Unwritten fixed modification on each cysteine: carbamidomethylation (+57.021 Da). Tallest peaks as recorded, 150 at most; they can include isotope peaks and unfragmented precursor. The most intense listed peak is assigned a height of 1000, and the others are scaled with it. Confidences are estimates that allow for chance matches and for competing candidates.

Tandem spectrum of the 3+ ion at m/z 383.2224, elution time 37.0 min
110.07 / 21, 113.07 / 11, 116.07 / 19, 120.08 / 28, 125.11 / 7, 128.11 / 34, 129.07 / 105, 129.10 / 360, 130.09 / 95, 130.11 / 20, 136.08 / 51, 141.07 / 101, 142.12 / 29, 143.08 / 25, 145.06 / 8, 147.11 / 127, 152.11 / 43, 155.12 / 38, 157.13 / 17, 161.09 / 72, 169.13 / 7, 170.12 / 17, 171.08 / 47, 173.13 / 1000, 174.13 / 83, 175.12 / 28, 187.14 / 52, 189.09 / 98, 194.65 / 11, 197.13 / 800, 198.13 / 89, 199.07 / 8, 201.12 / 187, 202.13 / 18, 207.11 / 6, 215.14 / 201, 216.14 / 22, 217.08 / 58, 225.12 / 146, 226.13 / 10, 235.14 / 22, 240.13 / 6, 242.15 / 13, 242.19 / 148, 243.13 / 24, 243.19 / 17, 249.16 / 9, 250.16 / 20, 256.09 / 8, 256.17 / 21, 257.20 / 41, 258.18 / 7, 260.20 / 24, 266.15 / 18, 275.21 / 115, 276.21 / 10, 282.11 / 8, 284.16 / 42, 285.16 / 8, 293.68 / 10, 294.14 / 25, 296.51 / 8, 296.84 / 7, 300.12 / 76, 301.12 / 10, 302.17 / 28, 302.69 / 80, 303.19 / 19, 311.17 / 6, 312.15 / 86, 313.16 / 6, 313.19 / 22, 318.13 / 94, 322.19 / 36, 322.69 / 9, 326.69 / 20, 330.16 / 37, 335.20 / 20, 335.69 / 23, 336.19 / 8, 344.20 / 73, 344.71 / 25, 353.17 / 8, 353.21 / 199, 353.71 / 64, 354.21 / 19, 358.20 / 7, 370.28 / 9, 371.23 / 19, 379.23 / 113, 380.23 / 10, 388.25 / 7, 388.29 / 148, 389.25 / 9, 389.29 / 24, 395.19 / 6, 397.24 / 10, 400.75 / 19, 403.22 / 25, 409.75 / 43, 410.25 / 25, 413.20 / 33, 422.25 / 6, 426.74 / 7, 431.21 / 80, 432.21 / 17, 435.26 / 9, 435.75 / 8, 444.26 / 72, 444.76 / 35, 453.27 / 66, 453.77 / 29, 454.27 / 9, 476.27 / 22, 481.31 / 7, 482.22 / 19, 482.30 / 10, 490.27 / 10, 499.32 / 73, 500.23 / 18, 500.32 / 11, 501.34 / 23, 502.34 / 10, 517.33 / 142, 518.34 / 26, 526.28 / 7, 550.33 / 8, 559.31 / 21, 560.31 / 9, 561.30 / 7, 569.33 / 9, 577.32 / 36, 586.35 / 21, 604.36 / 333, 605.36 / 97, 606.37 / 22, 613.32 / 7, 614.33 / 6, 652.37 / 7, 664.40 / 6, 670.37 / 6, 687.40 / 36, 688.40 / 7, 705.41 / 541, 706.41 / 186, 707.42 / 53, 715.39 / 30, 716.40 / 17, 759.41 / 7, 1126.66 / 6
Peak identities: y1 +K at 147.11, y2 +K at 275.21, y3 +L at 388.29, y3++ at 194.65, y4 +Q(+0.98) at 517.33, y5 +S at 604.36, y5++ at 302.69, y6 +T at 705.41, y6++ at 353.21, y7++ +L at 409.75, y8++ +S at 453.27, b2 +EL at 243.13, b3 +S at 330.16, y1-H2O at 129.10, y1-NH3 at 130.09, y2-H2O at 257.20, y2-NH3 at 258.18, y3-H2O at 370.28, y4-H2O at 499.32, y5-H2O at 586.35, y5-H2O++ at 293.68, y6-H2O at 687.40, y6-H2O++ at 344.20, y7-H2O++ at 400.75, y8-H2O++ at 444.26, b2-H2O at 225.12, b3-H2O at 312.15, b5-H2O at 526.28, b6-H2O at 613.32, a2 at 215.14, a3 at 302.17, internal TSQ(+0.98)-H2O at 300.12, internal TSQ(+0.98) at 318.13, internal Q(+0.98)LK at 371.23, internal LTSQ(+0.98) at 431.21, y1-H2O isotope at 130.11, a2 isotope at 216.14, b2-H2O isotope at 226.13, y2 isotope at 276.21, internal TSQ(+0.98)-H2O isotope at 301.12, y5++ isotope at 303.19, b3-H2O isotope at 313.16, y6-H2O++ isotope at 344.71, y6++ isotope at 353.71, y6++ 2nd isotope at 354.21, y3 isotope at 389.29, y7++ isotope at 410.25, internal LTSQ(+0.98) isotope at 432.21, y8-H2O++ isotope at 444.76, y8++ isotope at 453.77, y8++ 2nd isotope at 454.27, y4-H2O isotope at 500.32, y4 isotope at 518.34, y5 isotope at 605.36, y5 2nd isotope at 606.37, y6-H2O isotope at 688.40, y6 isotope at 706.41, y6 2nd isotope at 707.42
Ranking: {"ELSLTSQ(+0.98)LKK": "99%"}
Molecular formula: C50H90N12O18
From protein: CST complex subunit STN1 (STN1, Q9H668)
Location: 106-115
Organism: Homo sapiens

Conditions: Source organism: Homo sapiens. Proteolytic enzyme: trypsin. Fragmented by HCD.